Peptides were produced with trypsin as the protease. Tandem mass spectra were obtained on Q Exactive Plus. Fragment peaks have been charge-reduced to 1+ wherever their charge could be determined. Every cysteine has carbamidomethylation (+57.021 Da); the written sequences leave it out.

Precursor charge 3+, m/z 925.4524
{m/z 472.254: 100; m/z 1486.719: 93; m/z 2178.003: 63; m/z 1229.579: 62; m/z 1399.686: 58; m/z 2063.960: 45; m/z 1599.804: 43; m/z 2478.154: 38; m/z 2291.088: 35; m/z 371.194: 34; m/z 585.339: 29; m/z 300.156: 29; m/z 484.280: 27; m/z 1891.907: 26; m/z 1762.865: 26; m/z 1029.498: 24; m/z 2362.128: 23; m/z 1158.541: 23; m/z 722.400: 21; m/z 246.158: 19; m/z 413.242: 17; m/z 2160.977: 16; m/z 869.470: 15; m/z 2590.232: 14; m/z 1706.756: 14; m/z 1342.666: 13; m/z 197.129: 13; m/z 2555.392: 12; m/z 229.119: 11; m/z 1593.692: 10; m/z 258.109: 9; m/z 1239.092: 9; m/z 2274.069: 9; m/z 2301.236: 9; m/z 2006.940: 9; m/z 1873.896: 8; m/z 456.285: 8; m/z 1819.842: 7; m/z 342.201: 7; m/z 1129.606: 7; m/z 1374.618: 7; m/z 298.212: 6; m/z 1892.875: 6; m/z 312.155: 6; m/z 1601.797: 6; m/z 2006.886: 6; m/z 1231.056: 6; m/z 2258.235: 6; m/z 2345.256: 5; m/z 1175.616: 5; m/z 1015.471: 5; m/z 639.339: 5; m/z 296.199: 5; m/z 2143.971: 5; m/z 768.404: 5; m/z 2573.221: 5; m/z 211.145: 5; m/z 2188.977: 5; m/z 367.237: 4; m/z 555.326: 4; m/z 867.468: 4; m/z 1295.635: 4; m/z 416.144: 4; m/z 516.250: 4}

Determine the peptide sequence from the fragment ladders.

Converting the precursor at m/z 925.4524 (3+) to neutral mass gives 2773.335 Da.

y series (read from the C-terminus; start 19.018, water plus a proton):
y2 246.158: +227.140 = a mass that would fit A + R, or L/I + N, or Q + V
y4 472.254: +226.096 = a mass that would fit E + P
y5 585.339: +113.085 = L/I
y6 722.400: +137.061 = H
y7 869.470: +147.070 = F
y8 1029.498: +160.028 = C(+57.02)
y9 1158.541: +129.043 = E
y10 1229.579: +71.038 = A
y11 1342.666: +113.087 = L/I
y12 1399.686: +57.020 = G
y13 1486.719: +87.033 = S
y14 1599.804: +113.085 = L/I
y15 1762.865: +163.061 = Y
y16 1891.907: +129.042 = E
y17 2006.940: +115.033 = D
y18 2063.960: +57.020 = G
y19 2178.003: +114.043 = N
y20 2291.088: +113.085 = L/I
y21 2362.128: +71.040 = A
y23 2590.232: +228.104 = a mass that would fit D + L/I, or E + V, or M + P, or N + N
MH+ exceeds the last y ion by 184.11, corresponding to a mass that would fit A + L/I

Starting from a proton (1.007), the b series reads from the N-terminus:
b(n) 298.212: +297.205 = an unresolved gap
b(n) 413.242: +115.030 = D
b(n) 484.280: +71.038 = A

b 298.212 plus y 2590.232 differs from the neutral mass plus two protons by 113.09 = L/I

Sequence with mass gaps: <184.11>LDALNGDEYLSGLAECFHL<226.096><227.140>. L stands for leucine or isoleucine, which have the same mass.

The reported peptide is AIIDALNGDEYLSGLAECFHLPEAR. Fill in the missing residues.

AI weighs 184.121, for the gap of 184.11.
PE weighs 226.095, for the gap of 226.096.
AR weighs 227.138, for the gap of 227.140.
Total: 2773.338 Da calculated, 2773.335 Da from the precursor.

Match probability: 0.99
Fragment annotation: internal LP at 211.145, internal ID at 229.119, y2 at 246.158, b3 at 298.212, internal IDA at 300.156, internal IID at 342.201, internal GLAE at 371.194, b4 at 413.242, internal NGDE at 416.144, a5 at 456.285, y4 at 472.254, b5 at 484.280, y5 at 585.339, y6 at 722.400, y7 at 869.470, y8 at 1029.498, y9 at 1158.541, y10 at 1229.579, y22 2+ at 1239.092, y11 at 1342.666, y12 at 1399.686, y13 at 1486.719, y14 at 1599.804, y15 at 1762.865, y16-H2O at 1873.896, y16 at 1891.907, y17 at 2006.940, y18 at 2063.960, y19-NH3 at 2160.977, y19 at 2178.003, y20-NH3 at 2274.069, y20 at 2291.088, y21 at 2362.128, y23-NH3 at 2573.221, y23 at 2590.232